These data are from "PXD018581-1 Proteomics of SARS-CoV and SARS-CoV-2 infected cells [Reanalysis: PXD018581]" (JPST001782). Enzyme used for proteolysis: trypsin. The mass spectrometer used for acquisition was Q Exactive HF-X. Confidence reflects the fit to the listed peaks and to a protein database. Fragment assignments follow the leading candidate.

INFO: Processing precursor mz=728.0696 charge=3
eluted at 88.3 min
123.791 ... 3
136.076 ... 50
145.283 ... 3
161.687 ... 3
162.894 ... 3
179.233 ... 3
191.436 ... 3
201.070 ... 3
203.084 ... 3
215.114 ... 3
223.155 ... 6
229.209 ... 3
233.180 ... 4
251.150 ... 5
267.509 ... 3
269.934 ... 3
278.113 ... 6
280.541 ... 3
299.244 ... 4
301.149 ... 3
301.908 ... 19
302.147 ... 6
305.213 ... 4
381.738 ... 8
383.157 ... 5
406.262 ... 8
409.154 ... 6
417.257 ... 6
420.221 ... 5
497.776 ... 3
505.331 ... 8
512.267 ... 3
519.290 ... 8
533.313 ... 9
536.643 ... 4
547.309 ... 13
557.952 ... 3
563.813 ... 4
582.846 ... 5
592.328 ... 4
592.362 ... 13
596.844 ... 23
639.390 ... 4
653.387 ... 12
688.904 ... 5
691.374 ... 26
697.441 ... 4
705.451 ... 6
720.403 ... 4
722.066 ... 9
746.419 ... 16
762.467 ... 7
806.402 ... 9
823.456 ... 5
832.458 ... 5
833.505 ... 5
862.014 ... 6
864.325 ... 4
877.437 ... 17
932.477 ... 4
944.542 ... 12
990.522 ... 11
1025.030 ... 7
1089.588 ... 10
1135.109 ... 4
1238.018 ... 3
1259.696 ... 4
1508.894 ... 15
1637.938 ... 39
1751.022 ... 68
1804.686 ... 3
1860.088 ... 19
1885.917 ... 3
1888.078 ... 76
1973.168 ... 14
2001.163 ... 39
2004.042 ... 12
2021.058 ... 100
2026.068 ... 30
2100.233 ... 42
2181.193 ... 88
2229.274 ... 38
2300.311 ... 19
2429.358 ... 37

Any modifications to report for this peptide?
Yes. On the peptide: a TMTpro tag on the N-terminus.

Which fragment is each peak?
420.221 y4, 519.290 y5 +V, 691.374 y7 +TA, 806.402 y8 +D, 877.437 y9 +A, 990.522 y10 +L, 1089.588 y11 +V, 1259.696 y13 +AV, 497.776 b5^2+, 547.309 b6^2+ +V, 596.844 b7^2+ +V, 653.387 b8^2+ +L, 688.904 b9^2+ +A, 746.419 b10^2+ +D, 832.458 b12^2+ +TA, 215.114 y2-NH3, 302.147 y3-NH3, 720.403 b3-NH3, 823.456 b12-H2O^2+, 722.066 precursor-H2O^3+, 305.213 tag ion

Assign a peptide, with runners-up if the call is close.
[TMTpro]-FREWAVVLADTAVTSGR
Confidence in the match: 99%

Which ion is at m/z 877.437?
The m/z 877.437 peak is y9, meaning the last 9 residues (ADTAVTSGR), charge 1+.

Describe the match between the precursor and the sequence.
The calculated m/z is 728.0695, so the error is +0.1 ppm.

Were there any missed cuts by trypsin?
1 altogether: after R2.

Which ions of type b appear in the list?
b5, b6, b7, b8, b9, b10 and b12.